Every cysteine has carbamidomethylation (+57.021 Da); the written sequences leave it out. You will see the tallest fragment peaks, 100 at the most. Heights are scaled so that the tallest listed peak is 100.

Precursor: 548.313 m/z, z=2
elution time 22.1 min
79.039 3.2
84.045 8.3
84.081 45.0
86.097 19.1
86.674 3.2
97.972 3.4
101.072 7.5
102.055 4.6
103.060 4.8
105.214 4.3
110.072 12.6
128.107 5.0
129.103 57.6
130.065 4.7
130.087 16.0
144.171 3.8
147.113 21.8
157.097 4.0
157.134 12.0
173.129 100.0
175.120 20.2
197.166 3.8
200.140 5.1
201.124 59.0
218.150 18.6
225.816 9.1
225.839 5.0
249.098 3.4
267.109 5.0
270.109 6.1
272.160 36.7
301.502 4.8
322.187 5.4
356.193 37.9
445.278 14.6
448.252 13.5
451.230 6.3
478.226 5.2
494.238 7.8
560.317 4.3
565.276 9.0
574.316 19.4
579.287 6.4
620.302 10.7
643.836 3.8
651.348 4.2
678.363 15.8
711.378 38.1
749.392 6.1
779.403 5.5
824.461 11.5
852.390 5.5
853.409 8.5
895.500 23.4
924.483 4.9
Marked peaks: 147.113 y1 +K | 218.150 y2 +A | 445.278 y5 +AGV | 574.316 y6 +E | 711.378 y7 +H | 356.193 y7^2 | 824.461 y8 +I | 895.500 y9 +A | 448.252 y9^2 | 201.124 b2 +TV | 272.160 b3 +A | 651.348 b6 +IHE | 779.403 b8 +AG | 129.103 y1-18 | 130.087 y1-17 | 200.140 y2-18 | 173.129 a2 | 157.097 internal-GV | 249.098 internal-HE-18 | 267.109 internal-HE | 322.187 internal-AIH | 451.230 internal-AIHE | 84.045 imm. E-18 | 84.081 imm. K-17 | 86.097 imm. L/I | 102.055 imm. E | 110.072 imm. H
First choice: TVAIHEAGVAK (confidence 99%)
Modified residues: none; Theoretical neutral mass: 1094.6084 Da; Explained intensity: 76%; Bonds covered: 8 of 10; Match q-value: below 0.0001; Taxon: Streptomyces peucetius; Observed mass: 1094.611 Da

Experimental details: Taxonomy: Streptomyces peucetius subsp. caesius. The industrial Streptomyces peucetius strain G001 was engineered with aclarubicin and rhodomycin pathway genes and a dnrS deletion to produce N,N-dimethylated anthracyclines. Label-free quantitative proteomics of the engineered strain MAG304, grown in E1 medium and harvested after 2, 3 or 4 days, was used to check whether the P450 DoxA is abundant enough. The protease used was trypsin. Spectra from Q Exactive HF, fragmentation method HCD.